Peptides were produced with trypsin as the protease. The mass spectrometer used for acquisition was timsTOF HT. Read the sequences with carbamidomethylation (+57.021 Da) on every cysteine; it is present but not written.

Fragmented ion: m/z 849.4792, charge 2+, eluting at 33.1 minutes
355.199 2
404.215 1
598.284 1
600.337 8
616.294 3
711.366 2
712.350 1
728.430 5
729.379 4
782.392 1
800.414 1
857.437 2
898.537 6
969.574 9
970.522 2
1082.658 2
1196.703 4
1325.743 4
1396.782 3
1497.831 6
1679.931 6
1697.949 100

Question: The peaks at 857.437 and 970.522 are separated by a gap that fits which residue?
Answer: With a residue mass of 113.084, leucine or isoleucine (L/I) matches the gap of 113.085.

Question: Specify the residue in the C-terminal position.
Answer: Residue: lysine (K).

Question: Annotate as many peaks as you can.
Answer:
y(3) 404.215
y(5) 600.337
y(6) 728.430
y(8) 898.537
y(9) 969.574
y(10) 1082.658
y(11) 1196.703
y(12) 1325.743
y(13) 1396.782
y(14) 1497.831
b(6) 616.294
b(7) 729.379
b(8) 800.414
b(9) 857.437
b(10) 970.522
b(4)-H2O 355.199
b(6)-H2O 598.284
b(7)-H2O 711.366
b(7)-NH3 712.350
prec 1697.949

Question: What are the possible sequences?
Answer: SLTAENIAGIKPVEQK (confidence 0.99)

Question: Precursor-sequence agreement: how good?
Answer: theoretical_mz=849.4753; error=+4.6 ppm.

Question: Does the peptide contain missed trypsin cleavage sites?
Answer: No.

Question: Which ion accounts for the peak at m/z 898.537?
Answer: The signal at m/z 898.537 is annotated y(8): the last 8 residues (GIKPVEQK), charge 1+.